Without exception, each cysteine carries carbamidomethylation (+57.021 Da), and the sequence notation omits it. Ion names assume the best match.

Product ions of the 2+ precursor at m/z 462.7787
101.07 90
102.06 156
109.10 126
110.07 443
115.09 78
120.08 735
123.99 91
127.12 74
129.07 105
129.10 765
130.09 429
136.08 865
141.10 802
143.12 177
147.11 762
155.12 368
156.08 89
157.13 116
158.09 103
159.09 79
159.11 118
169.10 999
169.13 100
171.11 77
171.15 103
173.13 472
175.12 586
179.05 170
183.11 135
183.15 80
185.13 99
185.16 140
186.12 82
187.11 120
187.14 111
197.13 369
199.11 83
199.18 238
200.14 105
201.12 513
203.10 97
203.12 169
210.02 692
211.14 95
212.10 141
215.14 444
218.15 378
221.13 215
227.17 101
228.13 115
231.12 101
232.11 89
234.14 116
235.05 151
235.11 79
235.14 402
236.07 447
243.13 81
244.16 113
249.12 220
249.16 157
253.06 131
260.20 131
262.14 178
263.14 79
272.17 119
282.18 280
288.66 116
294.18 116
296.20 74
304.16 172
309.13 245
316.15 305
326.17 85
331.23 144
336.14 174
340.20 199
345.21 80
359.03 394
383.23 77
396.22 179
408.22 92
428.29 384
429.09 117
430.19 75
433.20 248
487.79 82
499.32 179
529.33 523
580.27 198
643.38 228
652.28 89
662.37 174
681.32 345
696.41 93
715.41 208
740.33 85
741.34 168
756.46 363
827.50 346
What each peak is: 129.10 is y1-H2O, 130.09 is y1-NH3, 141.10 is a2, 147.11 is y1, 169.10 is b2, 200.14 is y2-H2O, 201.12 is y2-NH3, 218.15 is y2, 282.18 is b3, 331.23 is y3, 396.22 is b4, 529.33 is y5, 643.38 is y6, 756.46 is y7, 827.50 is y8
Assignment: PALNPTLAK [0.99]
Calculated monoisotopic mass: 923.5440 Da
Precursor mass error: -1.3 ppm
Cleavages seen: 7 of 8
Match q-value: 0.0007

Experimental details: The sample derives from Arabidopsis thaliana. The sample: material: anthers; time: flower stage 12-15; genotype: QQS overexpression (35S:QQS-GFP); extract: anti-GFP immunoprecipitation. Protease used: trypsin. Run on LTQ, fragmented with HCD.